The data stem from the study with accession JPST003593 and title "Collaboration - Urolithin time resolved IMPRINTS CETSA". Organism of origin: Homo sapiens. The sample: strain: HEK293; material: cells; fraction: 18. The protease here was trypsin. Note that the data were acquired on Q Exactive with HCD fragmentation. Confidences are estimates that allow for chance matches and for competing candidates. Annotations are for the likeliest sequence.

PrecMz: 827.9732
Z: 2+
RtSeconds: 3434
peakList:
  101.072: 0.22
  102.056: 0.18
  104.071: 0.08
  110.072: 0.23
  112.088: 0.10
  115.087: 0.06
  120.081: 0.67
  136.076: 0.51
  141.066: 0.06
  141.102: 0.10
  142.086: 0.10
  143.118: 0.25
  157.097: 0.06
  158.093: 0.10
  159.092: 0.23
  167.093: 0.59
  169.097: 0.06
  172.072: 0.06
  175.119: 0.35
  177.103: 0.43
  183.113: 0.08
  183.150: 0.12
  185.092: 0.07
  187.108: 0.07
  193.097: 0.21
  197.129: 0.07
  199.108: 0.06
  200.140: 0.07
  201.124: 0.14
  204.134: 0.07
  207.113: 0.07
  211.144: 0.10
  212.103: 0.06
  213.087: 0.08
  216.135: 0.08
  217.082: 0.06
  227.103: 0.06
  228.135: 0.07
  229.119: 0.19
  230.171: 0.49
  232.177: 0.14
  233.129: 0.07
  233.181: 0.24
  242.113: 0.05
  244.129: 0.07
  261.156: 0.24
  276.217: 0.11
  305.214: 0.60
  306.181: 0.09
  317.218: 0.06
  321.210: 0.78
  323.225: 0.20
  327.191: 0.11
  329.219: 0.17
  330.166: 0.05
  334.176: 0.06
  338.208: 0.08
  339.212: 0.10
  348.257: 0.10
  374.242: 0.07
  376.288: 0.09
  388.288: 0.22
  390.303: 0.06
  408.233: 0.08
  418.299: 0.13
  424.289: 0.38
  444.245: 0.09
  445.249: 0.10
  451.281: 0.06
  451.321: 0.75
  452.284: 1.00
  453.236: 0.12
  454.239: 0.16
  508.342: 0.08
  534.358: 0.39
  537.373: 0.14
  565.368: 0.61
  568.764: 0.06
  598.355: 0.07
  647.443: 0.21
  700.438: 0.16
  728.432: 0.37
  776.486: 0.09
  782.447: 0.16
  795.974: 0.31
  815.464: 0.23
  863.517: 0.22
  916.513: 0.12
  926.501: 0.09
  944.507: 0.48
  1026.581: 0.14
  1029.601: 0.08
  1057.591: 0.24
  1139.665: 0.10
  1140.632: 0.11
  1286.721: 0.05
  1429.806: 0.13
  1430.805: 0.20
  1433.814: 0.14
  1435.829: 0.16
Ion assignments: 451.321 (y1), 598.355 (y2), 452.284 (b1), 565.368 (b2), 728.432 (b3), 815.464 (b4), 944.507 (b5), 1057.591 (b6), 534.358 (y2-CH4SO), 647.443 (y3-CH4SO), 776.486 (y4-CH4SO), 863.517 (y5-CH4SO), 1026.581 (y6-CH4SO), 1139.665 (y7-CH4SO), 926.501 (b5-H2O), 1140.632 (b7-CH4SO), 424.289 (a1), 537.373 (a2), 700.438 (a3), 916.513 (a5), 1029.601 (a6), 795.974 (p-CH4SO^2), 330.166 (internal SEL), 102.056 (E immonium), 120.081 (F immonium), 136.076 (Y immonium), 305.214 (whole tag)
Peptide matches:
* (tmtpro)-FLYSELM(ox)K(tmtpro) (0.99)
Mods: a TMTpro tag on the N-terminus, oxidation on M7 and a TMTpro tag on K8
Elemental formula: C65[13C]14H125N11[15N]4O20S
Theoretical neutral mass: 1653.9297 Da
Precursor error: +1.3 ppm
Bonds covered: 7 of 7
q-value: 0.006
Protein: Double-stranded RNA-specific adenosine deaminase (ADAR, P55265)
Position in protein: 922-929
Protein's organism: Homo sapiens
Order not fixed by the main ion series: none